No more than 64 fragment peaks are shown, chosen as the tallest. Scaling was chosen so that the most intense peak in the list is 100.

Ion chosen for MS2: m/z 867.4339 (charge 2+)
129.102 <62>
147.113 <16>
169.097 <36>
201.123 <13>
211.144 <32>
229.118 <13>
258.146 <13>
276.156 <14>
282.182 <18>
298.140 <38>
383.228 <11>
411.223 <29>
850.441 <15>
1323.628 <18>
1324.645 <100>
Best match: LPAEPGGQIYGVRFDD
Confidence: low
Alternative assignments: nothing close
Ion assignments:
b2 211.144
b3 282.182
internal-PAE 298.140
a4 383.228
b4 411.223
y12 1323.628

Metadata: Sample: Microbacterium sp. Recorded for this sample: strain: HG3. The enzyme used for digestion was trypsin. Acquisition instrument: Q Exactive HF.